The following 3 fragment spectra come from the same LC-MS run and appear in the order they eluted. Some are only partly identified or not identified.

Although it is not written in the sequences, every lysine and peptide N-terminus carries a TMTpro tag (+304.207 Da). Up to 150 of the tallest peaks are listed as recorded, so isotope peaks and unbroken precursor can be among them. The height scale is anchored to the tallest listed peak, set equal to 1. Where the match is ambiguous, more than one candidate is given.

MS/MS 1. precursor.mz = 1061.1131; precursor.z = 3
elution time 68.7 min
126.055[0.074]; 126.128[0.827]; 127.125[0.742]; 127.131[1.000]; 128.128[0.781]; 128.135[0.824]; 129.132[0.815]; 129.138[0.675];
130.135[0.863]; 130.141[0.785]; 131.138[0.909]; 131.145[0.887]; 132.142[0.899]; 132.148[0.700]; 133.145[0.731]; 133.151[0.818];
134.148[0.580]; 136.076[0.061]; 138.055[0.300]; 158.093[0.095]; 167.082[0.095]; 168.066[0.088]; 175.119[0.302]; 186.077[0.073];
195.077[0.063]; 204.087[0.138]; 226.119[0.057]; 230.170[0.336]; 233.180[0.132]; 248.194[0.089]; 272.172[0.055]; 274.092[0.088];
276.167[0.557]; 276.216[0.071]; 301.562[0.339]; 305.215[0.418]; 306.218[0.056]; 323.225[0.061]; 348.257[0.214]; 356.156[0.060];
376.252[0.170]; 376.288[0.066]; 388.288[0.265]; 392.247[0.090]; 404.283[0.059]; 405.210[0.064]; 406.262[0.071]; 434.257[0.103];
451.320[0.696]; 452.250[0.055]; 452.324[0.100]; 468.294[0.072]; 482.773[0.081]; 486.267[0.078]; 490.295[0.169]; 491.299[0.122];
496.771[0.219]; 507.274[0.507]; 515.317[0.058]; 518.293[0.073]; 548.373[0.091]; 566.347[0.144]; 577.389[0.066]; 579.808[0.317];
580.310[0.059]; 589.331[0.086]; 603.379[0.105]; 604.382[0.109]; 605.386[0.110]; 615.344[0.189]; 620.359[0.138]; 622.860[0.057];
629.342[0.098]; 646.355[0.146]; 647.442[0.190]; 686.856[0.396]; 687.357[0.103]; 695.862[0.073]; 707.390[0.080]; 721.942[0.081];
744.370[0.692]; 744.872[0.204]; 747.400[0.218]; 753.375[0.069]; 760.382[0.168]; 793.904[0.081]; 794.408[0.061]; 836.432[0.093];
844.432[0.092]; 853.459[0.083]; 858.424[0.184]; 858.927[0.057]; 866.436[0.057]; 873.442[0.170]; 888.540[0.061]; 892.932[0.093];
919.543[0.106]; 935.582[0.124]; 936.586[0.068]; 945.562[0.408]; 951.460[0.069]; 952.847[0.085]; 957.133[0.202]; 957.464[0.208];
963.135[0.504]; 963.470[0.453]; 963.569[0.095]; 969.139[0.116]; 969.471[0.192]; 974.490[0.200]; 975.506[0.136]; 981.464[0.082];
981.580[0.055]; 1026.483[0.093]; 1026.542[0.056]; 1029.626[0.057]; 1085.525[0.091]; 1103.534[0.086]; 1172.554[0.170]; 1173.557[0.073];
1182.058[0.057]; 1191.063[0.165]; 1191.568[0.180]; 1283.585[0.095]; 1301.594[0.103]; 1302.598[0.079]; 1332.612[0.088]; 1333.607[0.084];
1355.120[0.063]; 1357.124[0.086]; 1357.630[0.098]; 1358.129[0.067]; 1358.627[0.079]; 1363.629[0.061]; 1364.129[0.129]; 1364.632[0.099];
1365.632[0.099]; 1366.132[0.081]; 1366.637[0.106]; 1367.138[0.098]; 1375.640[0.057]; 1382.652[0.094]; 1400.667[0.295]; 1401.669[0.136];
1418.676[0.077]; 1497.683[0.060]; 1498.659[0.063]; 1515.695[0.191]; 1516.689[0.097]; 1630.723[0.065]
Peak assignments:
* 175.119 = y1+ +R
* 276.167 = y2+ +T
* 405.210 = y3+ +E
* 518.293 = y4+ +L
* 589.331 = y5+ +A
* 646.355 = y6+ +G
* 747.400 = y7+ +T
* 392.247 = b1+ +S
* 507.274 = b2+ +D
* 620.359 = b3+ +I
* 707.390 = b4+ +S
* 836.432 = b5+ +E
* 496.771 = b6++ +R
* 158.093 = y1-NH3+
* 873.442 = y9-H3PO4+
* 974.490 = y10-H3PO4+
* 1103.534 = y11-H3PO4+
* 975.506 = b6-NH3+
* 579.808 = b8-H3PO4++
* 629.342 = b9-H3PO4++
* 686.856 = b10-H3PO4++
* 744.370 = b11-H3PO4++
* 793.904 = b12-H3PO4++
* 858.424 = b13-H3PO4++
* 486.267 = int(ISER)
* 305.215 = tag ion
* 126.128 = reporter
* 127.125 = reporter
* 127.131 = reporter
* 128.128 = reporter
* 128.135 = reporter
* 129.132 = reporter
* 129.138 = reporter
* 130.135 = reporter
* 130.141 = reporter
* 131.138 = reporter
* 131.145 = reporter
* 132.142 = reporter
* 132.148 = reporter
* 133.145 = reporter
* 133.151 = reporter
* 134.148 = reporter
* 306.218 = tag ion 13C
* 580.310 = b8-H3PO4++ 13C
* 687.357 = b10-H3PO4++ 13C
* 744.872 = b11-H3PO4++ 13C
* 794.408 = b12-H3PO4++ 13C
* 858.927 = b13-H3PO4++ 13C
Likeliest peptide: SDISERPS[+79.9663]VDDVES[+79.9663]ETGS[+79.9663]TGALETR, high, 90%
Bonds covered: 13 of 24
Measured neutral mass: 3180.317 Da
Order not fixed by the main ion series: P7-S18

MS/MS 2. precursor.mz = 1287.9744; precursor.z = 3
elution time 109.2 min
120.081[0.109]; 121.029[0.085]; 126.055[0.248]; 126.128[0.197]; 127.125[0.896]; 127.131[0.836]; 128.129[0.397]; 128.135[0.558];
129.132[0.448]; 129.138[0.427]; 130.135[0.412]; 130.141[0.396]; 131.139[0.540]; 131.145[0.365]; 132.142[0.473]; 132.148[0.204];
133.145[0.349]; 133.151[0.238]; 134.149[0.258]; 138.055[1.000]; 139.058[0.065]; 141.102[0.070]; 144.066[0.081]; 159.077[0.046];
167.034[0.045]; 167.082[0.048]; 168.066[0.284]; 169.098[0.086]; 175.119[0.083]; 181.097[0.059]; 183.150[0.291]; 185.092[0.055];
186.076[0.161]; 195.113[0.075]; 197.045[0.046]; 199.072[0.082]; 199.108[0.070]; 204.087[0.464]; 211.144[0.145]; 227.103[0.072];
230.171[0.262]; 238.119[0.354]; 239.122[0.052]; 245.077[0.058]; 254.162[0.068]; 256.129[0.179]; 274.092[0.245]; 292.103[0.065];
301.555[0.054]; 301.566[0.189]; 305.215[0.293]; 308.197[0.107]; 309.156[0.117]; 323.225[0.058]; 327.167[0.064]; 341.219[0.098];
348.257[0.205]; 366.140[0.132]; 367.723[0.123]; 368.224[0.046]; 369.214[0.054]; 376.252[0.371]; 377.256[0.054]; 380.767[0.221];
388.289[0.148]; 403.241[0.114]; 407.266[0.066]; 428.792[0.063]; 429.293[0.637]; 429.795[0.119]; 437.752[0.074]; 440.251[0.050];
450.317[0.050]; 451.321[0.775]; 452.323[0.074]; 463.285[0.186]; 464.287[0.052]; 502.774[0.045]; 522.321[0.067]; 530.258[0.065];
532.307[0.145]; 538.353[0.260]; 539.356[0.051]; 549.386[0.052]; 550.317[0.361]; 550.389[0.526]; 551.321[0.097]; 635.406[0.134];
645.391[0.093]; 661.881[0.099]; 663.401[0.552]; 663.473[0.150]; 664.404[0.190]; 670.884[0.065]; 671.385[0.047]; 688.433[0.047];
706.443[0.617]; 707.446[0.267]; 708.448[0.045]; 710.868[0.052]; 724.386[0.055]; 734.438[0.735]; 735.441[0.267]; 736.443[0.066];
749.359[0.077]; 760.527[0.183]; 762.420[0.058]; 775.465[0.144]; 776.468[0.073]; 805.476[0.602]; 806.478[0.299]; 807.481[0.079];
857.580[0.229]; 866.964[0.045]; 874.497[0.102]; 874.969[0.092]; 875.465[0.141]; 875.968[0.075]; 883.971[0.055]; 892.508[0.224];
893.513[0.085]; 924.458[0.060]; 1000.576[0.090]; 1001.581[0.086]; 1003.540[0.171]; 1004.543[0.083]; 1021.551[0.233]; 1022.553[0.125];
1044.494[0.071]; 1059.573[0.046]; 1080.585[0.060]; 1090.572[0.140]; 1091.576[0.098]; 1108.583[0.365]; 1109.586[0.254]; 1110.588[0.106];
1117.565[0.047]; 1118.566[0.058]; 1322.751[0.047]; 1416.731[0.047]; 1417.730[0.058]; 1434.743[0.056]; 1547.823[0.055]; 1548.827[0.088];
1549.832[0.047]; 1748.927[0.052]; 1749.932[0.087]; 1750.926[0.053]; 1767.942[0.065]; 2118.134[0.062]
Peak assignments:
* 451.321 = y1+ +K
* 538.353 = y2+ +S
* 706.443 = y4+ +PA
* 376.252 = b1+ +A
* 463.285 = b2+ +S
* 550.317 = b3+ +S
* 663.401 = b4+ +L
* 734.438 = b5+ +A
* 805.476 = b6+ +A
* 892.508 = b7+ +S
* 1021.551 = b8+ +E
* 1108.583 = b9+ +S
* 1434.743 = b13+
* 1547.823 = b14+ +L
* 688.433 = y4-H2O+
* 775.465 = y5-H3PO4+
* 1000.576 = y7-H3PO4+
* 710.868 = y10-H3PO4++
* 532.307 = b3-H2O+
* 645.391 = b4-H2O+
* 874.497 = b7-H2O+
* 1003.540 = b8-H2O+
* 1090.572 = b9-H2O+
* 1416.731 = b13-H2O+
* 348.257 = a1+
* 522.321 = a3+
* 635.406 = a4+
* 1080.585 = a9+
* 238.119 = int(SPA-H2O)
* 256.129 = int(SPA)
* 327.167 = int(PASA)
* 369.214 = int(SALP)
* 440.251 = int(PASAL)
* 305.215 = tag ion
* 126.128 = reporter
* 127.125 = reporter
* 127.131 = reporter
* 128.129 = reporter
* 128.135 = reporter
* 129.132 = reporter
* 129.138 = reporter
* 130.135 = reporter
* 130.141 = reporter
* 131.139 = reporter
* 131.145 = reporter
* 132.142 = reporter
* 132.148 = reporter
* 133.145 = reporter
* 133.151 = reporter
* 134.149 = reporter
* 239.122 = int(SPA-H2O) 13C
* 377.256 = b1+ 13C
* 452.323 = y1+ 13C
* 464.287 = b2+ 13C
* 539.356 = y2+ 13C
* 551.321 = b3+ 13C
* 664.404 = b4+ 13C
* 707.446 = y4+ 13C
* 708.448 = y4+ 13C2
* 735.441 = b5+ 13C
* 736.443 = b5+ 13C2
* 776.468 = y5-H3PO4+ 13C
* 806.478 = b6+ 13C
* 807.481 = b6+ 13C2
* 893.513 = b7+ 13C
* 1001.581 = y7-H3PO4+ 13C
* 1004.543 = b8-H2O+ 13C
* 1022.553 = b8+ 13C
* 1091.576 = b9-H2O+ 13C
* 1109.586 = b9+ 13C
* 1110.588 = b9+ 13C2
* 1417.730 = b13-H2O+ 13C
* 1548.827 = b14+ 13C
* 1549.832 = b14+ 13C2
Likeliest peptide: ASSLAASESPASALPTGIPEAEPRS[+79.9663]PQS[+79.9663]PASK isolated at M+2, moderate, 70%; or ASSLAASESPASALPT[+79.9663]GIPEAEPRSPQS[+79.9663]PASK isolated at M+2, very low, 25%
Same sequence; the site is what is uncertain.
Protein match: NHS-like protein 3 (Nhsl3, A2A7S8)
Measured neutral mass: 3860.901 Da (M+2 peak)

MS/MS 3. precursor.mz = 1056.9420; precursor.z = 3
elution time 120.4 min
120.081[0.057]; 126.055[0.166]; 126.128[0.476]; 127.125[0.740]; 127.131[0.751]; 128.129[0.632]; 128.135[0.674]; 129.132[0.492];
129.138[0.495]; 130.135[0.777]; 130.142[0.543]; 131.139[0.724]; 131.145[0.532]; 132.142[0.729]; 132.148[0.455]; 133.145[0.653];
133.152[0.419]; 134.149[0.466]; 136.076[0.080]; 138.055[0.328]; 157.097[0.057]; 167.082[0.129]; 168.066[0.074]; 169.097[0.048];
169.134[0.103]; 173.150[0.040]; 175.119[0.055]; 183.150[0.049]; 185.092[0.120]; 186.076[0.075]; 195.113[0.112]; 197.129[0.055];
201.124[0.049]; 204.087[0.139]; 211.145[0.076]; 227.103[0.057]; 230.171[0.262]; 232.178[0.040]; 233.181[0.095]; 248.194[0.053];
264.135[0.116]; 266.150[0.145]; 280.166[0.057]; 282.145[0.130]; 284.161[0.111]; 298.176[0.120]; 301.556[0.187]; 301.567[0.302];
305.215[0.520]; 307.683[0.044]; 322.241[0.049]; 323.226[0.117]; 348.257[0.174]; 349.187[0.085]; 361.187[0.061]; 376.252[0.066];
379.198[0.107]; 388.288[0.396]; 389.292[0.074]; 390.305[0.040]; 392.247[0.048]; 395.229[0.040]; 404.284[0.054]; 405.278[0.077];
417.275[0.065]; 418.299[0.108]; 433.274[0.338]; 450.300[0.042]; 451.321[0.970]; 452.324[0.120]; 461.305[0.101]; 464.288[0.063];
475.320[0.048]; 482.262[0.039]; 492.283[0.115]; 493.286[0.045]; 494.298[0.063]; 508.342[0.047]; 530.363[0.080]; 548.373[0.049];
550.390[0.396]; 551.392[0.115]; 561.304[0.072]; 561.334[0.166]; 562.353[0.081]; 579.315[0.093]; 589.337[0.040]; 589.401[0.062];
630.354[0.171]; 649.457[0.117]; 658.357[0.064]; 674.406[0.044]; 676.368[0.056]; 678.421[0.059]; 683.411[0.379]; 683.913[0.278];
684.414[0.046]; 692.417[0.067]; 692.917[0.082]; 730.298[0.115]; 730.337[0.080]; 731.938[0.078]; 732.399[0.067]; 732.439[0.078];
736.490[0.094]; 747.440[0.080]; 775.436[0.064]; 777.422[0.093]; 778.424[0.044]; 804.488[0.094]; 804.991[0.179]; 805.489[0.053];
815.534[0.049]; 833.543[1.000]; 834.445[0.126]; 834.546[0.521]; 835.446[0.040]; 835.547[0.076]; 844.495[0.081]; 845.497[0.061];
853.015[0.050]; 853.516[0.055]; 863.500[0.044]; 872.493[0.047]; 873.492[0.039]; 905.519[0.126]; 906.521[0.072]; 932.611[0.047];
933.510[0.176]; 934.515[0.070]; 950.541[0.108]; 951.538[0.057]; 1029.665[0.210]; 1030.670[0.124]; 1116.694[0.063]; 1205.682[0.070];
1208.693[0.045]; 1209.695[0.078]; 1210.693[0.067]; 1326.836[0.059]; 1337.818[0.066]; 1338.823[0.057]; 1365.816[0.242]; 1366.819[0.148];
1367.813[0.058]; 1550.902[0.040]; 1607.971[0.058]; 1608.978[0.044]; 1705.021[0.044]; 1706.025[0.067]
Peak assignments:
* 451.321 = y1+ +K
* 550.390 = y2+ +V
* 649.457 = y3+ +V
* 736.490 = y4+ +S
* 833.543 = y5+ +P
* 417.275 = y5++
* 932.611 = y6+ +V
* 1029.665 = y7+ +P
* 1116.694 = y8+ +S
* 1326.836 = y10+ +PL
* 1607.971 = y13+ +PPS
* 804.488 = y13++
* 1705.021 = y14+ +P
* 853.015 = y14++
* 433.274 = b1+ +Q
* 561.334 = b2+ +Q
* 732.399 = b7++
* 815.534 = y5-H2O+
* 844.495 = y14-NH3++
* 630.354 = b3-H3PO4+
* 777.422 = b4-H3PO4+
* 834.445 = b5-H3PO4+
* 933.510 = b6-H3PO4+
* 1365.816 = b7-H3PO4+
* 683.411 = b7-H3PO4++
* 731.938 = b8-H3PO4++
* 405.278 = a1+
* 157.097 = int(GV)
* 167.082 = int(PS-H2O)
* 169.134 = int(PV-CO)
* 183.150 = int(PL-CO)
* 185.092 = int(PS)
* 195.113 = int(PP)
* 197.129 = int(PV)
* 201.124 = int(LS)
* 211.145 = int(PL)
* 264.135 = int(PPS-H2O)
* 266.150 = int(SPV-H2O)
* 280.166 = int(SPL-H2O)
* 282.145 = int(PPS)
* 284.161 = int(SPV)
* 298.176 = int(SPL)
* 379.198 = int(PPPS)
* 395.229 = int(PSPL)
* 482.262 = int(PSPLS)
* 492.283 = int(PPSPL)
* 494.298 = int(PLSPV)
* 530.363 = int(KP)
* 579.315 = int(PPSPLS)
* 589.337 = int(PPPSPL)
* 589.401 = int(GVK)
* 120.081 = imm(F)
* 305.215 = tag ion
* 126.128 = reporter
* 127.125 = reporter
* 127.131 = reporter
* 128.129 = reporter
* 128.135 = reporter
* 129.132 = reporter
* 129.138 = reporter
* 130.135 = reporter
* 130.142 = reporter
* 131.139 = reporter
* 131.145 = reporter
* 132.142 = reporter
* 132.148 = reporter
* 133.145 = reporter
* 133.152 = reporter
* 134.149 = reporter
* 452.324 = y1+ 13C
* 493.286 = int(PPSPL) 13C
* 551.392 = y2+ 13C
* 683.913 = b7-H3PO4++ 13C
* 684.414 = b7-H3PO4++ 13C2
* 732.439 = b8-H3PO4++ 13C
* 778.424 = b4-H3PO4+ 13C
* 804.991 = y13++ 13C
* 805.489 = y13++ 13C2
* 834.546 = y5+ 13C
* 835.446 = b5-H3PO4+ 13C
* 835.547 = y5+ 13C2
* 853.516 = y14++ 13C
* 934.515 = b6-H3PO4+ 13C
* 1030.670 = y7+ 13C
* 1366.819 = b7-H3PO4+ 13C
* 1367.813 = b7-H3PO4+ 13C2
* 1608.978 = y13+ 13C
* 1706.025 = y14+ 13C
Likeliest peptide: QQS[+79.9663]FGVKPPPSPLSPVPSVVK isolated at M+1, very high, 99%
Bonds covered: 13 of 20
Protein match: Ras association (RalGDS/AF-6) and pleckstrin homology domains 1 (Raph1, F2Z3U3)
Measured neutral mass: 3167.804 Da (M+1 peak)
Order not fixed by the main ion series: S3-K7, P9-S11, P12-L13

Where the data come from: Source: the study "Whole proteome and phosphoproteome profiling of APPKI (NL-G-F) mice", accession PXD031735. The sample material stems from Mus musculus. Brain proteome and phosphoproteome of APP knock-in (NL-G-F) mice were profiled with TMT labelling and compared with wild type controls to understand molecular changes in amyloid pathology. Experimental condition: material: brain. Cleaved with trypsin. Acquisition details: instrument Q Exactive HF, fragmentation HCD.